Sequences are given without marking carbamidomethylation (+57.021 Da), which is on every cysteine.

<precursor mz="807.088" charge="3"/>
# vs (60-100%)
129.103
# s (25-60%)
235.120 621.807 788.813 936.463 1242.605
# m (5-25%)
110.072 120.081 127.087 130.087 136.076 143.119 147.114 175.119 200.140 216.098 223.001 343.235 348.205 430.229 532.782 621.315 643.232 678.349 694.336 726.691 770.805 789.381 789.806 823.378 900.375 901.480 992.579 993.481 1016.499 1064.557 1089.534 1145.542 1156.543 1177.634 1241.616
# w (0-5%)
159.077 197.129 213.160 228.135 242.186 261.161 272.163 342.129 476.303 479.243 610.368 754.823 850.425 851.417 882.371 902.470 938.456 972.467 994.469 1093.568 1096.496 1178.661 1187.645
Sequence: IKPHLMSQELPEDWDKQ(deam)PVK (prob. 90%)
Modified residues: deamidation on Q17
Elemental formula: C109H171N27O33S
Monoisotopic mass: 2418.2253 Da
Species: Homo sapiens
Observed mass: 2418.242 Da
Order not shown by the fragments: I1-K2, L5-M6, S7-E9, W14-Q17, P18-V19
Identified fragments: [(147.114, "y1"), (343.235, "y3"), (901.480, "y7"), (1016.499, "y8"), (1145.542, "y9"), (1242.605, "y10"), (621.807, "y10++"), (678.349, "y11++"), (850.425, "y14++"), (972.467, "y16++"), (694.336, "y17+++"), (1089.534, "y18++"), (726.691, "y18+++"), (242.186, "b2"), (476.303, "b4"), (1064.557, "b9"), (532.782, "b9++"), (1177.634, "b10"), (129.103, "y1-H2O"), (130.087, "y1-NH3"), (342.129, "int PED"), (348.205, "int PHL"), (479.243, "int PHLM"), (110.072, "imm H")]

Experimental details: Sample: Homo sapiens. Sample details: material: liver tissue; method: LC-MS/MS, Q Exactive HF. The enzyme used for digestion was trypsin. Peptide fragmentation: HCD.